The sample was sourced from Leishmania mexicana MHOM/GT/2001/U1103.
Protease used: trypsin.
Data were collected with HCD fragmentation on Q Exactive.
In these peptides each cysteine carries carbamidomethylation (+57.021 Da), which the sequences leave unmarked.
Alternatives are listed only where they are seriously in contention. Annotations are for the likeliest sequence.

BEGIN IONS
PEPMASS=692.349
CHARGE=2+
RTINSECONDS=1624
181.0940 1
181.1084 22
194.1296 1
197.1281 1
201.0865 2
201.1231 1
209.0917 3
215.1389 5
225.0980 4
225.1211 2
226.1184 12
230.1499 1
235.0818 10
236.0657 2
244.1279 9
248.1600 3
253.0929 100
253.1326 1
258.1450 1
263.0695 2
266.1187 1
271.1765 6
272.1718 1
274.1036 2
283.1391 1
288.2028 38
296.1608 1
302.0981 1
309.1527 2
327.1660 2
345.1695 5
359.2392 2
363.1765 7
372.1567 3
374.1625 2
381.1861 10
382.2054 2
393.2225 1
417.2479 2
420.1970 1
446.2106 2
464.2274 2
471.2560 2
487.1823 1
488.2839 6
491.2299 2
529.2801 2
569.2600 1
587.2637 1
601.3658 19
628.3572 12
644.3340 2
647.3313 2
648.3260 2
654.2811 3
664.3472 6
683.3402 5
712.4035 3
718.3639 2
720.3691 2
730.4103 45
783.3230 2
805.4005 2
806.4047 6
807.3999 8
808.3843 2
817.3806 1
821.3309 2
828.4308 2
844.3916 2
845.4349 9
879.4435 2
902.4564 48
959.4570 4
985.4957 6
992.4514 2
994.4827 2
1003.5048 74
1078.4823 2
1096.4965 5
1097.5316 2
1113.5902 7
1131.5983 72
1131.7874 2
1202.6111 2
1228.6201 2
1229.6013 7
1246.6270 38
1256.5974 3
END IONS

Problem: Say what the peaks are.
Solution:
m/z 288.2028: y2 +LR
m/z 417.2479: y3 +E
m/z 488.2839: y4 +A
m/z 601.3658: y5 +L
m/z 730.4103: y6 +E
m/z 845.4349: y7 +D
m/z 902.4564: y8 +G
m/z 1003.5048: y9 +T
m/z 1131.5983: y10 +K
m/z 1246.6270: y11 +D
m/z 253.0929: b2 +HD
m/z 381.1861: b3 +K
m/z 654.2811: b6 +TGD
m/z 783.3230: b7 +E
m/z 1096.4965: b10 +LAE
m/z 271.1765: y2-NH3
m/z 471.2560: y4-NH3
m/z 712.4035: y6-H2O
m/z 985.4957: y9-H2O
m/z 1113.5902: y10-H2O
m/z 1228.6201: y11-H2O
m/z 1229.6013: y11-NH3
m/z 235.0818: b2-H2O
m/z 363.1765: b3-H2O
m/z 464.2274: b4-H2O
m/z 1078.4823: b10-H2O
m/z 225.0980: a2
m/z 683.3402: prec-H2O++
m/z 201.0865: internal-AE
m/z 230.1499: internal-KT
m/z 244.1279: internal-DK
m/z 274.1036: internal-TGD
m/z 302.0981: internal-GDE

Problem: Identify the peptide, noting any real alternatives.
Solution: HDKTGDELAELR
Probability correct: 99%
Other possibilities: none